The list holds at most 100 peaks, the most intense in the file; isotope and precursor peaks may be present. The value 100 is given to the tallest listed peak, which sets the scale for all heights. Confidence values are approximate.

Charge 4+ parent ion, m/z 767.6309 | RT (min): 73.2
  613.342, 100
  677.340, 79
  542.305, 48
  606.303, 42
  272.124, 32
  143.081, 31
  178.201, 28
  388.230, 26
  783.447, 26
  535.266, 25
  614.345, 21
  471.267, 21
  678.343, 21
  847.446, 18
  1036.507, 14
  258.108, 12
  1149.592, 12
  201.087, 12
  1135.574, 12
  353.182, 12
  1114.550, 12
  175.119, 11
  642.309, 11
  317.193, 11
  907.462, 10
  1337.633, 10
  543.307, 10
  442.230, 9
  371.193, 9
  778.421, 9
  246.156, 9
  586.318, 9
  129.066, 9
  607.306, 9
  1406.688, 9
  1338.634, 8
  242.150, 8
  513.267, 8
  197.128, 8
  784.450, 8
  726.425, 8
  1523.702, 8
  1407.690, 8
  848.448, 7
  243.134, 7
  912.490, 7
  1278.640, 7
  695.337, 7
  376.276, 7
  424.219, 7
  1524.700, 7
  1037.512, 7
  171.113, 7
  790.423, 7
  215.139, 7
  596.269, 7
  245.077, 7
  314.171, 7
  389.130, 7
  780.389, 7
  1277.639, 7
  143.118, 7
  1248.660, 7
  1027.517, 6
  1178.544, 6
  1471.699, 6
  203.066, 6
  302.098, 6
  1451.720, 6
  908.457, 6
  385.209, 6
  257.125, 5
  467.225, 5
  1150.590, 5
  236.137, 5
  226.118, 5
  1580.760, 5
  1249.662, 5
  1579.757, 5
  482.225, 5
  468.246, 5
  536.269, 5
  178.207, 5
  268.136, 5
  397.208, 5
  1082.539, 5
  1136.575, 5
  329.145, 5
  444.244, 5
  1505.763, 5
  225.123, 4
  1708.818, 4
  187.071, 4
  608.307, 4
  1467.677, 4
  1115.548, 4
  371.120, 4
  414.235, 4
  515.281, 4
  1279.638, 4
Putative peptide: AAELGAELGAQAISHLEEVSDEGIAAM[Oxidation]AAAR (very strong, 99%)
Calculated mass: 3066.4928 Da; Error: +0.6 ppm; Explained intensity: 65%; From protein: Probable imidazolonepropionase (Amdhd1, Q9DBA8)
Peak annotations: 175.12 (y1), 246.16 (y2), 317.19 (y3), 388.23 (y4), 535.27 (y5), 268.14 (y5^2+), 606.30 (y6), 677.34 (y7), 790.42 (y8), 847.45 (y9), 1178.54 (y12), 143.08 (b2), 272.12 (b3), 385.21 (b4), 442.23 (b5), 513.27 (b6), 642.31 (b7), 1082.54 (b12), 471.27 (y5-64), 236.14 (y5-64^2+), 542.31 (y6-64), 613.34 (y7-64), 726.43 (y8-64), 783.45 (y9-64), 912.49 (y10-64), 1027.52 (y11-64), 1114.55 (y12-64), 1471.70 (y15-64), 414.24 (a5), 242.15 (internal-LGA), 257.13 (internal-GAQ), 258.11 (internal-GAE), 302.10 (internal-DEG), 314.17 (internal-AEL), 371.19 (internal-AELG), 389.13 (internal-SDEG), 467.23 (internal-SHLE), 536.27 (y5 M+1), 543.31 (y6-64 M+1), 607.31 (y6 M+1), 608.31 (y6 M+2), 614.35 (y7-64 M+1), 678.34 (y7 M+1), 784.45 (y9-64 M+1), 848.45 (y9 M+1), 1115.55 (y12-64 M+1)

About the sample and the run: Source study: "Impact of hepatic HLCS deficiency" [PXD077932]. The sample was obtained from Mus musculus. Sample conditions: run type: fraction series; material: liver; genotype: Hlcs floxed; time: 24 h fasted; tmt mix: eGFP-injected control and iCre-injected Hlcs liver knockout; fraction: 23. Protease for the digest: trypsin. Peptides were fragmented with HCD and the spectra were recorded on Orbitrap Fusion Lumos.